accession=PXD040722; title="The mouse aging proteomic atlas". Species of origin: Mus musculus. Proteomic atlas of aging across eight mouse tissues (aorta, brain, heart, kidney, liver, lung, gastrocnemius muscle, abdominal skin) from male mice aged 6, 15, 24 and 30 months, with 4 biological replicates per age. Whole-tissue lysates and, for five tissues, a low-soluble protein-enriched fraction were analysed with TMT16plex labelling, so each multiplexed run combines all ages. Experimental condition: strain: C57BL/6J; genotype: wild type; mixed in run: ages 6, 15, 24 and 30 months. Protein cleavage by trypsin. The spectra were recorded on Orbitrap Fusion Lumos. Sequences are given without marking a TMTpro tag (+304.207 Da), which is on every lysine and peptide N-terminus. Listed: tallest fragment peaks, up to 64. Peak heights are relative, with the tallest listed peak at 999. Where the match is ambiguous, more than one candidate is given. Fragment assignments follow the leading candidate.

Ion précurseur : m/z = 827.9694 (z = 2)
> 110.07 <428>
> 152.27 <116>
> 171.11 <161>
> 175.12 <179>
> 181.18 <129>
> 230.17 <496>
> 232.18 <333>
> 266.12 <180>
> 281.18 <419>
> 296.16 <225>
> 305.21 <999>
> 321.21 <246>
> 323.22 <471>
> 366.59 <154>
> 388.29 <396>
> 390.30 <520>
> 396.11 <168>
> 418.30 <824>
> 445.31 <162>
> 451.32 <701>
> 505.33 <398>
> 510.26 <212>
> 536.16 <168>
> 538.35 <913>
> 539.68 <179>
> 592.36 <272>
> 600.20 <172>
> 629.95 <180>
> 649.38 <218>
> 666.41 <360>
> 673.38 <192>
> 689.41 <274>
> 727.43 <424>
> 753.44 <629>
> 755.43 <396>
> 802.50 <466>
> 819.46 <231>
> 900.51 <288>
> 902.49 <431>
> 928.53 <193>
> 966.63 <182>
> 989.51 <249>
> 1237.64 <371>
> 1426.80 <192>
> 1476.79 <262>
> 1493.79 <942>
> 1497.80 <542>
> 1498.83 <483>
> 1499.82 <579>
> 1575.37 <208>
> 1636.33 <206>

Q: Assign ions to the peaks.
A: 451.32 is y(1), 538.35 is y(2), 666.41 is y(3), 753.44 is y(4), 900.51 is y(5), 1237.64 is y(8), 418.30 is b(1), 505.33 is b(2), 592.36 is b(3), 755.43 is b(4), 902.49 is b(5), 989.51 is b(6), 649.38 is y(3)-NH3, 390.30 is a(1), 727.43 is a(4), 819.46 is precursor-NH3^2+, 305.21 is intact tag

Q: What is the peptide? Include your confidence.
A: LSSYFSQSK
Confidence: secure, 99%
Other contenders: none in contention

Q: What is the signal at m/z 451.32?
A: The annotation at m/z 451.32 is y(1), which stands for the last residue (K), charge 1+.

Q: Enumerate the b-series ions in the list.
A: b1, b2, b3, b4, b5 and b6.

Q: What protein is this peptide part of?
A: Complement component C9 (C9, P06683), residues 281 to 289.

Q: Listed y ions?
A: y1, y2, y3, y4, y5 and y8.